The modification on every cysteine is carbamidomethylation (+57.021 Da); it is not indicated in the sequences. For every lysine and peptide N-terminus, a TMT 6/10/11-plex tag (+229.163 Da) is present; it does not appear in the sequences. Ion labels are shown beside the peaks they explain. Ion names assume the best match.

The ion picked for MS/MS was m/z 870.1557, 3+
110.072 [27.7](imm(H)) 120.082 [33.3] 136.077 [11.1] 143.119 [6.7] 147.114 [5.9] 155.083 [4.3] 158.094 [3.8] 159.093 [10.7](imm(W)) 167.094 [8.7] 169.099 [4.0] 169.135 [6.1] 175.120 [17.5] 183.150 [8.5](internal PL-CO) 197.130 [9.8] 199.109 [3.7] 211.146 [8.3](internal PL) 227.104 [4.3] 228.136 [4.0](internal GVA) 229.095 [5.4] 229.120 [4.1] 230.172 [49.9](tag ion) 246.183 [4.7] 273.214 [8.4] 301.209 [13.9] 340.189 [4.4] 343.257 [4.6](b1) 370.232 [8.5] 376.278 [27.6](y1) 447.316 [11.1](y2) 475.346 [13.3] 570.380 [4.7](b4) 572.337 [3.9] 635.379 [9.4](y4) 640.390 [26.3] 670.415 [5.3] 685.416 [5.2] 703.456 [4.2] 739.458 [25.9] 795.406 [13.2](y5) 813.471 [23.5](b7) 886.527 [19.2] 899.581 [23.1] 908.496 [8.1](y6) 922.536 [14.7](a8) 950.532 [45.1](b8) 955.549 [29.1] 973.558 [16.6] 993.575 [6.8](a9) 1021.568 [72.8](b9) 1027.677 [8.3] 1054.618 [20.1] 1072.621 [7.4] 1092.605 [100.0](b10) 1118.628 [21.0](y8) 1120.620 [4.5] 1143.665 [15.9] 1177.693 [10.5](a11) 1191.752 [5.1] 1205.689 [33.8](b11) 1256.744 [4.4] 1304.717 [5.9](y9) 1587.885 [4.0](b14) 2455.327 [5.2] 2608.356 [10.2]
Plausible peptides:
1. LGVAAGDHAAIVWPLLCGMAK: 99%
Intensity explained: 55% | Bond coverage: 15 of 20 | Taxon: Cupriavidus necator | Precursor neutral mass: 2607.445 Da | Residues whose order the peaks leave open: G2-A4, A5-D7, G18-M19

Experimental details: The biological material was derived from Cupriavidus necator H16. Sample details: strain: H16; material: cells. Enzyme: trypsin. Note that the instrument was Q Exactive. Fragment m/z values are singly charged equivalents where a charge could be assigned, and as recorded otherwise.